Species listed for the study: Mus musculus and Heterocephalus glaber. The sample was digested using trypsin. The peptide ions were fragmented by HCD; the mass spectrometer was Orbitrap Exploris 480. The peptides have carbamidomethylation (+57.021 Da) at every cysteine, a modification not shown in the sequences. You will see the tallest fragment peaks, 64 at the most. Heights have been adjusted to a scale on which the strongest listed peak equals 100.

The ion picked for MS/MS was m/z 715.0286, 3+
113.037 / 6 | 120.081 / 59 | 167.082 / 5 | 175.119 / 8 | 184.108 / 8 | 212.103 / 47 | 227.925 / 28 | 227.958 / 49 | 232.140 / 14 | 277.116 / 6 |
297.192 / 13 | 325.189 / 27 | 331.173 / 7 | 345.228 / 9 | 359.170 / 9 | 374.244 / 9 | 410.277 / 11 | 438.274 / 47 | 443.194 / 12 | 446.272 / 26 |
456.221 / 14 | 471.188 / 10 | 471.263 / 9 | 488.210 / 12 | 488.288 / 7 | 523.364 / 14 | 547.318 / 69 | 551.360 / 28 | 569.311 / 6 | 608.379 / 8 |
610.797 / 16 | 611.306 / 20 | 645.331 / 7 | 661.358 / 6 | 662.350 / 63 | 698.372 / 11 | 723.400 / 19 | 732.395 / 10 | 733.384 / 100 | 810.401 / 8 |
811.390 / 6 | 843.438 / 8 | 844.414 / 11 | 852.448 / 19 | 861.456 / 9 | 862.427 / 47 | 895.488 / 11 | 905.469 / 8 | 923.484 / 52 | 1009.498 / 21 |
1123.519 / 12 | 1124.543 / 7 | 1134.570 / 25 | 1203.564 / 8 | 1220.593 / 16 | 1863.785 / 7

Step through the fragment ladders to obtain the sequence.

Neutral precursor mass: 2142.064 Da, from m/z 715.0286 at charge 3+.

y ladder from the C-terminus, baseline water + proton = 19.018:
y1 175.119: +156.101 = R
y2 232.140: +57.021 = G
y3 345.228: +113.088 = L/I
y4 446.272: +101.044 = T
y5 547.318: +101.046 = T
y6 662.350: +115.032 = possibly D
y7 733.384: +71.034 = A
y8 862.427: +129.043 = E
y9 1009.498: +147.071 = F
y11 1220.593: +211.095 = a mass that would fit N + P
Final y -> MH+: 922.48 = unidentified residues

b ladder as read from the N-terminus, with a proton (1.007) as the base:
b 212.103: +211.096 = a mass that would fit N + P
b 325.189: +113.086 = L/I
b 438.274: +113.085 = L/I
b 551.360: +113.086 = L/I
b 608.379: +57.019 = G
b 723.400: +115.021 = D
b 852.448: +129.048 = E
b 923.484: +71.036 = A
b 1134.570: +211.086 = a mass that would fit N + P

Result: (211.096 Da)LLLGDEA(211.086 Da)FEA(115.032 Da)TTLGR, incomplete where a mass is shown. Leu and Ile weigh the same, so both are written L.

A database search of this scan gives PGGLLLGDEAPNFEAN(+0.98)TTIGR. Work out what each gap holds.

211.096: PGG, 211.096 by calculation
211.086: PN, 211.096 by calculation
115.032: N(+0.98), 115.027 by calculation
The whole peptide comes to 2142.059 Da, against 2142.064 measured.

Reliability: confident
Peak identities:
175.119,y1 +R
232.140,y2 +G
345.228,y3 +I
446.272,y4 +T
547.318,y5 +T
662.350,y6 +N(+0.98)
733.384,y7 +A
862.427,y8 +E
1009.498,y9 +F
1123.519,y10 +N
1220.593,y11 +P
610.797,y11++
212.103,b3 +PGG
325.189,b4 +L
438.274,b5 +L
551.360,b6 +L
608.379,b7 +G
723.400,b8 +D
852.448,b9 +E
923.484,b10 +A
1134.570,b12 +PN
645.331,y6-NH3
844.414,y8-H2O
1203.564,y11-NH3
905.469,b10-H2O
184.108,a3
297.192,a4
410.277,a5
523.364,a6
895.488,a10
277.116,FE internal
359.170,PNF internal
120.081,immonium F